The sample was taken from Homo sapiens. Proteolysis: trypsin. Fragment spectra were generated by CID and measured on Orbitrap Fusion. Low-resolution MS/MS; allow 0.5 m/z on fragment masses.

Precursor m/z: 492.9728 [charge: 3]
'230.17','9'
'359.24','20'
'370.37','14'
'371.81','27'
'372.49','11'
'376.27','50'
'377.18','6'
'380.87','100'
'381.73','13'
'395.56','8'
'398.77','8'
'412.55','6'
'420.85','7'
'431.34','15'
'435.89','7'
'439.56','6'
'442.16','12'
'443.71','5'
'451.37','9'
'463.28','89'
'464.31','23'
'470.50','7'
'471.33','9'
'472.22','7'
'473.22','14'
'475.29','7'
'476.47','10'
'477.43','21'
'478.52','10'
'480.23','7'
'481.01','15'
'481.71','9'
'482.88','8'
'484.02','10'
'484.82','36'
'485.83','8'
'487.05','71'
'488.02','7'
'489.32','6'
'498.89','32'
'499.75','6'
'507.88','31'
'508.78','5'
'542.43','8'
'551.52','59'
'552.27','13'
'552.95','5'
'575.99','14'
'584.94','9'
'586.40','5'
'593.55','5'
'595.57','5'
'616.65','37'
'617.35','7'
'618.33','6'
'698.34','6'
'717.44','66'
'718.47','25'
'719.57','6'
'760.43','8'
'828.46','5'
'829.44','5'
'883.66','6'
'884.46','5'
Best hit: [+229.1629]-SSLVTPSISK[+229.1629]
Reliability: 99%
Close rivals: none in contention
Formula: C60[13C]8H119N13[15N]2O20
Theoretical neutral mass: 1475.8965 Da
Precursor error: +0.1 ppm
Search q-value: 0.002
From protein: Zinc finger protein 318 (ZNF318, Q5VUA4)
Species: Homo sapiens
Precursor neutral mass: 1475.897 Da
Stretches of unproven order: S1-L3, P6-S7
Fragment assignments: 376.27 -> y1 +K[+229.1629], 463.28 -> y2 +S, 760.43 -> y5 +PSI, 380.87 -> y5^2+, 431.34 -> y6^2+ +T, 481.01 -> y7^2+ +V, 717.44 -> b5, 451.37 -> b7^2+ +PS, 507.88 -> b8^2+ +I, 551.52 -> b9^2+ +S, 371.81 -> y5-H2O^2+, 398.77 -> b6-H2O^2+, 498.89 -> b8-H2O^2+, 489.32 -> a3, 359.24 -> b5^2+ or y1-NH3, 487.05 -> parent-H2O^3+, 377.18 -> y1 13C, 464.31 -> y2 13C, 718.47 -> b5 13C